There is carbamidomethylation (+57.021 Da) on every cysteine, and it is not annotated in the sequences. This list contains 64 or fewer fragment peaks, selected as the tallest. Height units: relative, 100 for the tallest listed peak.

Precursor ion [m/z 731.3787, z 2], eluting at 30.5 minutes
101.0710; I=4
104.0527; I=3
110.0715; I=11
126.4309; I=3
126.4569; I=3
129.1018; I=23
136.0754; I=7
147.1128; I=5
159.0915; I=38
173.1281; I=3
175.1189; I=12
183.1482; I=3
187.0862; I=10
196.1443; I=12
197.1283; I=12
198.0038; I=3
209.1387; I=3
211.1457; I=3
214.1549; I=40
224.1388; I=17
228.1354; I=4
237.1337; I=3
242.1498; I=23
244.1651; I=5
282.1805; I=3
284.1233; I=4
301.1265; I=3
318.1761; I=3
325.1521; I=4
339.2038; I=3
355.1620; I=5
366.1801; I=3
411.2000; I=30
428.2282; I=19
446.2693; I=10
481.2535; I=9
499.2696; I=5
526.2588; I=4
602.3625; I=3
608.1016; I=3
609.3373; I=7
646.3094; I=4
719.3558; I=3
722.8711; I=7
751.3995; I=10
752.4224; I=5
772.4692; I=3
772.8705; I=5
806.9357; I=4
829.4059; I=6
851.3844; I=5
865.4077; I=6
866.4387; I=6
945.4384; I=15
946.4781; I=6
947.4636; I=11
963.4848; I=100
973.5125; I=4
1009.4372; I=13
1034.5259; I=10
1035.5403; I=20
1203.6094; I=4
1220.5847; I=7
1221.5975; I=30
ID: QLWAPDAAYKNGK (confident)
Elemental formula: C67H100N18O19
Calculated monoisotopic mass: 1460.7412 Da
Error: +1.1 ppm
Share of listed intensity explained: 60%
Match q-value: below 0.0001
Measured neutral mass: 1460.743 Da
Order not shown by the fragments: Q1-L2, N11-G12
Fragment ions: 101.0710 a1 | 129.1018 y1-H2O | 136.0754 imm(Y) | 147.1128 y1 | 159.0915 imm(W) | 214.1549 a2 | 224.1388 b2-H2O | 242.1498 b2 | 284.1233 int. APD | 318.1761 y3 | 355.1620 int. APDA | 411.2000 b3-NH3 | 428.2282 b3 | 446.2693 y4 | 481.2535 b4-H2O | 499.2696 b4 | 609.3373 y5 | 722.8711 p-NH3++ | 751.3995 y7 | 866.4387 y8 | 946.4781 y9-NH3 | 963.4848 y9 | 1034.5259 y10 | 1220.5847 y11

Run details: The sample was obtained from Sordaria macrospora. Recorded for this sample: strain: R19027 (wild type); genotype: wild type; genome: PRJNA391581; material: mycelium; time: 7 days; medium: BMM liquid medium; method: trypsin digestion, pH 8. The proteins were cleaved with trypsin.